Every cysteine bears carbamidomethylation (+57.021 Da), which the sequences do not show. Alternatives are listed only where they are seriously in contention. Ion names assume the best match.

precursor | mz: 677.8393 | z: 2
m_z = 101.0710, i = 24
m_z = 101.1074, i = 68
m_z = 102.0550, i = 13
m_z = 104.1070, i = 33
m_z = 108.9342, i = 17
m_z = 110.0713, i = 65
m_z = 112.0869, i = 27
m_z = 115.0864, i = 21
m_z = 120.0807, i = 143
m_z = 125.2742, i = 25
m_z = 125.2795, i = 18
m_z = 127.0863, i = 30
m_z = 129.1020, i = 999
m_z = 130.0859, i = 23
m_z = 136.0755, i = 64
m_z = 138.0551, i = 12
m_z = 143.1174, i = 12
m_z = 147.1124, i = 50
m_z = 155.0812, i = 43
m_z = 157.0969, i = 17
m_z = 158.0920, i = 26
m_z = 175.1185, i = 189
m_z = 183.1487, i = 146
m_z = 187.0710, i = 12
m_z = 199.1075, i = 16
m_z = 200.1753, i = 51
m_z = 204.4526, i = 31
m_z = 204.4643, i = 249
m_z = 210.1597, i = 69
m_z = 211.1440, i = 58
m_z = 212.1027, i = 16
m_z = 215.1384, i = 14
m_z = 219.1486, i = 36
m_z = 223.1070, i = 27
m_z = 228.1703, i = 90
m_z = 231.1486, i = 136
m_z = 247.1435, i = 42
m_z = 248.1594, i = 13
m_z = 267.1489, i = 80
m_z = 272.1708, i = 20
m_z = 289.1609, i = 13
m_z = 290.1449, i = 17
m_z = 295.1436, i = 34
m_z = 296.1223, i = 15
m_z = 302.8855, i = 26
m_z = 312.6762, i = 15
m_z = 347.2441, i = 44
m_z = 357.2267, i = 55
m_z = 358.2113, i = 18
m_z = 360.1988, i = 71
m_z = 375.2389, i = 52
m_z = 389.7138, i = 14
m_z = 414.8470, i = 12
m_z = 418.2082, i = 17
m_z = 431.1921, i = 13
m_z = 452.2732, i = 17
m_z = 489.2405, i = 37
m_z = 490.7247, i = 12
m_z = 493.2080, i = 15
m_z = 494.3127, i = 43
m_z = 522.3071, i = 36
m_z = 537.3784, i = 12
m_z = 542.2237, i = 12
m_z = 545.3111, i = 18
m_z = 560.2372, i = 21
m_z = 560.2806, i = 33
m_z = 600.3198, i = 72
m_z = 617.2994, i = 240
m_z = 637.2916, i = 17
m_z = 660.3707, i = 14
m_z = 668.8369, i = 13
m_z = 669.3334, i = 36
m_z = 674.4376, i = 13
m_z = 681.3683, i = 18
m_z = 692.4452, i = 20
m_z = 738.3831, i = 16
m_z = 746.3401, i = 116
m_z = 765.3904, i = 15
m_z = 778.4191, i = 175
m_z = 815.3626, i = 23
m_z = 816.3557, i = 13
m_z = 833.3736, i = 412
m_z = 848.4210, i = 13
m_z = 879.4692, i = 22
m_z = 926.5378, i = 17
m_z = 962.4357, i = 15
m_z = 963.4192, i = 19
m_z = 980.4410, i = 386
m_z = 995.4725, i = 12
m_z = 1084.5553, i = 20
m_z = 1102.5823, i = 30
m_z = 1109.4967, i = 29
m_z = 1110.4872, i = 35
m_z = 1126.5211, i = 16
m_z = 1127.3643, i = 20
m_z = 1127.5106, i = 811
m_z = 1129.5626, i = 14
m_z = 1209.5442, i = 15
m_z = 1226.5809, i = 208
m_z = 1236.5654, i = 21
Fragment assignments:
| m/z | ion |
|---|---|
| 101.1074 | a1 |
| 102.0550 | imm E |
| 112.0869 | imm R-NH3 |
| 120.0807 | imm F |
| 158.0920 | y1-NH3 |
| 175.1185 | y1 |
| 187.0710 | internal EG |
| 200.1753 | a2 |
| 210.1597 | b2-H2O |
| 211.1440 | b2-NH3 |
| 219.1486 | internal VF-CO |
| 228.1703 | b2 |
| 247.1435 | internal VF |
| 267.1489 | internal FF-CO |
| 289.1609 | y2 |
| 295.1436 | internal FF |
| 347.2441 | a3 |
| 357.2267 | b3-H2O |
| 358.2113 | b3-NH3 |
| 360.1988 | y3 |
| 375.2389 | b3 |
| 489.2405 | y4 |
| 490.7247 | y9++ |
| 494.3127 | a4 |
| 522.3071 | b4 |
| 560.2806 | y5 |
| 617.2994 | y6 |
| 668.8369 | parent-H2O++ |
| 669.3334 | parent-NH3++ |
| 738.3831 | b6 |
| 746.3401 | y7 |
| 815.3626 | y8-H2O |
| 833.3736 | y8 |
| 848.4210 | b8-H2O |
| 962.4357 | y9-H2O |
| 963.4192 | y9-NH3 |
| 980.4410 | y9 |
| 1109.4967 | y10-H2O |
| 1110.4872 | y10-NH3 |
| 1127.5106 | y10 |
| 1209.5442 | y11-NH3 |
| 1226.5809 | y11 |
What it could be:
  KVFFSEGAQ[Deamidated]ANR: 98%
Modifications: deamidation on Q9; Chemical formula: C60H91N17O19; Matched intensity: 57%; Cleavages seen: 11 of 11; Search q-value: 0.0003; Source protein: Methylcrotonoyl-CoA carboxylase subunit alpha, mitochondrial (Mccc1, Q99MR8); Position in protein: 692-703; Observed mass: 1353.664 Da

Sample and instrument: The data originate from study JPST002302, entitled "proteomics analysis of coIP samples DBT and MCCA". Source species: Mus musculus. Recorded for this sample: treatment: anti-MCCA antibody pull-down. The sample was digested using trypsin. Fragmentation by HCD; spectra measured on Q Exactive.